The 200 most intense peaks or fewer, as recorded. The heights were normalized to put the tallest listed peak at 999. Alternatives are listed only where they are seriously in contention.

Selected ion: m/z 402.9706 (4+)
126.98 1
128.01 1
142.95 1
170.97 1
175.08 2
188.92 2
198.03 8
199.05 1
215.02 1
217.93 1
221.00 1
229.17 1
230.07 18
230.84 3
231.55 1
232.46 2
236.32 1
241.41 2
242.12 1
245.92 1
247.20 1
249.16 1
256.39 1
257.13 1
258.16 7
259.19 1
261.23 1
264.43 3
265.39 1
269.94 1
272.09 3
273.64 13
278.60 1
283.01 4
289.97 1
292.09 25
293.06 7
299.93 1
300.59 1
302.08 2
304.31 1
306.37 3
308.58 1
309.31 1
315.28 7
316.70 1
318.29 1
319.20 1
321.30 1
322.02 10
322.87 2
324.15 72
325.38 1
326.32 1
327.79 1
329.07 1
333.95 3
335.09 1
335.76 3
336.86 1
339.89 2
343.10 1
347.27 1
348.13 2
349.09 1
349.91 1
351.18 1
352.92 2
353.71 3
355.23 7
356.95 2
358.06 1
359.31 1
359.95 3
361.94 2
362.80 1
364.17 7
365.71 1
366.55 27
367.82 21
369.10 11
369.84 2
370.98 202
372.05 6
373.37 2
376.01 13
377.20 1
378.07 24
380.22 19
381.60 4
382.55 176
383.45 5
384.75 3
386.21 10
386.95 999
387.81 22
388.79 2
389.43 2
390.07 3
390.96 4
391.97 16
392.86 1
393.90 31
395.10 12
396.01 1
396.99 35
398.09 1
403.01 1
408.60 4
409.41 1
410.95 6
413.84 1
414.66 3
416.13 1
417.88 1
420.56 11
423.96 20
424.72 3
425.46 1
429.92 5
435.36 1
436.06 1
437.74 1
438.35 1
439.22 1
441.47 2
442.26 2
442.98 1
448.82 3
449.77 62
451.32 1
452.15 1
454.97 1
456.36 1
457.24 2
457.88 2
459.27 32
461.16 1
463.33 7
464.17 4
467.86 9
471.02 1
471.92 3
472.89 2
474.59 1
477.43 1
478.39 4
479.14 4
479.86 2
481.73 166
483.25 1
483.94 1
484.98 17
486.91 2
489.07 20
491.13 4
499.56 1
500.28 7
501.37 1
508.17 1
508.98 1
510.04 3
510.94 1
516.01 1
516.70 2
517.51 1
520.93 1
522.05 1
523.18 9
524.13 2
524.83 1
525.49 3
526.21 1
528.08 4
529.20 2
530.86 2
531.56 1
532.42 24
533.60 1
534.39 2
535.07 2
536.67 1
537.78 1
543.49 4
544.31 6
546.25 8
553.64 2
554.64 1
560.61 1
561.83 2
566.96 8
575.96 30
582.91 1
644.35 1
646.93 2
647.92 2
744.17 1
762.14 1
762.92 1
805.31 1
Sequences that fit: no confident match

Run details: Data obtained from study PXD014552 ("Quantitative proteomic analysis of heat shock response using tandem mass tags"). Organism: Saccharomyces cerevisiae. Sample conditions: run type: fraction series; method: TMT 2-plex, multinotch SPS-MS3, Orbitrap Fusion; fraction: fraction 5. MS2 resolution: low (0.5 m/z tolerance).